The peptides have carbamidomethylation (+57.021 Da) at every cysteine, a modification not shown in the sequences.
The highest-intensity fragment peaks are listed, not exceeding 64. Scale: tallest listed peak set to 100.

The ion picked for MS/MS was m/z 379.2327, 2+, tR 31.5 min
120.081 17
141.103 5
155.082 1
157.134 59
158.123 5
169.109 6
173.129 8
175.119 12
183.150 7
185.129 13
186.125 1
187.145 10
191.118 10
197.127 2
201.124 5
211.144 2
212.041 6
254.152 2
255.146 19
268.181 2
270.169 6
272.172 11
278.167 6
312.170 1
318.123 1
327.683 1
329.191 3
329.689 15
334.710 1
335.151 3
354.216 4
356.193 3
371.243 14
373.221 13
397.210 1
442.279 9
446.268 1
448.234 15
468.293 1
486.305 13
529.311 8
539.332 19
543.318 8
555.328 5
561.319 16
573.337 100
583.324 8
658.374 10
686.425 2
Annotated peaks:
175.119,y1
272.172,y2
373.221,y3
486.305,y4
573.337,y5
686.425,y6
185.129,b2
255.146,y2-17
356.193,y3-17
468.293,y4-18
555.328,y5-18
278.167,y5-18^2
334.710,y6-18^2
254.152,b3-18
157.134,a2
173.129,LS-28 internal
201.124,LS internal
ID: ALSLTPR
Estimated probability: 99%
Theoretical neutral mass: 756.4494 Da
Error: +1.9 ppm
Protein: Tol-Pal system protein TolB (tolB, Q57BI3)
Position in protein: 210-216
Protein's organism: Brucella abortus
Probably co-isolated: AFPAPVR/2 at m/z 379.22, with y3 371.243, y4 442.279, y5 539.332, b6 583.324

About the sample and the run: The sample under study is from Brucella abortus. Sample details: strain: 104-M; material: cells. Enzyme: trypsin. MS used: Q Exactive.